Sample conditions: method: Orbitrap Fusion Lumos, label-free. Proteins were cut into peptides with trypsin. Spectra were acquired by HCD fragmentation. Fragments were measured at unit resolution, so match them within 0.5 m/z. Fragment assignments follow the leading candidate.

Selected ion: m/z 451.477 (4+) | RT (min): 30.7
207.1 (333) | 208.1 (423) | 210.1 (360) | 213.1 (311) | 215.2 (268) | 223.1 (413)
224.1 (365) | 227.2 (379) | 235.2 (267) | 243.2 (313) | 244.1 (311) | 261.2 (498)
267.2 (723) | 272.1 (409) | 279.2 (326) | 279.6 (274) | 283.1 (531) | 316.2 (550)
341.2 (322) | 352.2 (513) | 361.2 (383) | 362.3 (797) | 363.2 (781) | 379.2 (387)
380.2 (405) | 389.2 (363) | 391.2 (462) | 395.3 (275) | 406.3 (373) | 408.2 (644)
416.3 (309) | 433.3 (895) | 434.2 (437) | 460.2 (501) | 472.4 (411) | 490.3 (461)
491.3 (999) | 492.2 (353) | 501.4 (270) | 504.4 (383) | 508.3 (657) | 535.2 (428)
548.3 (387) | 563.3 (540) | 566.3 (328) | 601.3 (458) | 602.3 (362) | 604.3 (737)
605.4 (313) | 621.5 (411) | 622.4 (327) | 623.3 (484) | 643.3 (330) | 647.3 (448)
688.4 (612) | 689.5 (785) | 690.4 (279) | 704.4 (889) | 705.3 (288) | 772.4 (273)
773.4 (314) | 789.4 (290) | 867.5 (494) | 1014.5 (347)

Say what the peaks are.
243.2 y2-H2O | 261.2 y2 | 379.2 b3 | 389.2 y3 | 395.3 b7²⁺ | 504.4 y4 | 508.3 b4 | 601.3 y5 | 704.4 y6 | 705.3 y6 iso1 | 789.4 b7 | 867.5 y7 | 1014.5 y8

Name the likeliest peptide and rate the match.
QLHEIPAFYCPDKNK
Est. probability: 99%

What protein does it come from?
Protein FAM117B (FAM117B, Q6P1L5), residues 487 to 501.

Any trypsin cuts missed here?
Yes; the enzyme missed 1, after K13.

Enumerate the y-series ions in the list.
y2, y3, y4, y5, y6, y7 and y8.

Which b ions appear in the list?
b3, b4 and b7.